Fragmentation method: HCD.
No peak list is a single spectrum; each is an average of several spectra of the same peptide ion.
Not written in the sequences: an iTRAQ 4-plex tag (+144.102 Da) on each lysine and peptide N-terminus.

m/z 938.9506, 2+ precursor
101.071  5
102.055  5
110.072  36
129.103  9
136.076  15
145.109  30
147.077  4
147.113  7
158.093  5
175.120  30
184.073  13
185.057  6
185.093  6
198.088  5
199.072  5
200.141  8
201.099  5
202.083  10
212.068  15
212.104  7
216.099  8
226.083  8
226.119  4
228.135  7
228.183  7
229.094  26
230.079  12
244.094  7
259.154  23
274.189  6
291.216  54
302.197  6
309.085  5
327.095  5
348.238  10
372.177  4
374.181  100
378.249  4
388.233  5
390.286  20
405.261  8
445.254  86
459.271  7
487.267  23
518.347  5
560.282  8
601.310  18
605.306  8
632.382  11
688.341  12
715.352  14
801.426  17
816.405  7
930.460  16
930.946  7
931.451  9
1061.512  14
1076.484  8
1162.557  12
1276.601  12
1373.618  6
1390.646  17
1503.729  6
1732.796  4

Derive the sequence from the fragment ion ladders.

Charge 2+ and m/z 938.9506 put the neutral mass of the precursor at 1875.887 Da.

y series, C-terminal residue first, counted from water plus a proton (19.018):
y1 175.120: +156.102 = R
y2 274.189: +99.069 = V
y3 388.233: +114.044 = N
y4 445.254: +57.021 = G
y5 560.282: +115.028 = D
y6 688.341: +128.059 = Q
y7 801.426: +113.085 = L/I
y8 930.460: +129.034 = E
y9 1061.512: +131.052 = M
y10 1162.557: +101.045 = T
y11 1276.601: +114.044 = N
y12 1390.646: +114.045 = N
y13 1503.729: +113.083 = L/I
Step from the final y ion to the whole peptide (MH+): 373.16 = a gap that may be D + N, after taking off the terminal +144.10 (this step gives no order)

With a proton (1.007) as the starting point, the b ladder from the N-terminus reads:
b1 259.154: +258.147 = N with the terminal +144.10
b2 374.181: +115.027 = D
b3 487.267: +113.086 = L/I
b4 601.310: +114.043 = N
b5 715.352: +114.042 = N
b6 816.405: +101.053 = T
b8 1076.484: +260.079 = a gap that may be E + M (this step gives no order)

Calculated mass 1875.887 Da; matched peptide NDINNTMEIQDGNVR. The masses do not tell L from I, so that choice is not read from the ladders.

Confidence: 99%
Identified fragments:
  374.181 b2
  445.254 y4
  175.120 y1
  145.109 tag ion
  229.094 int(NN)
  259.154 b1
  487.267 b3
  601.310 b4
  1390.646 y12
  801.426 y7
  930.460 y8
  1061.512 y9
  715.352 b5
  688.341 y6
  1276.601 y11
  1162.557 y10
  931.451 y8 M+1
  216.099 int(NT)
  1076.484 b8
  200.141 int(IN-CO)
  560.282 y5
  816.405 b6
  228.135 int(IN)
  244.094 int(QD)
  459.271 a3
  1373.618 y12-NH3
  274.189 y2
  1503.729 y13
  102.055 imm E
  101.071 imm Q
  198.088 int(NT-H2O)
  201.099 int(NN-CO)
  388.233 y3
  158.093 y1-NH3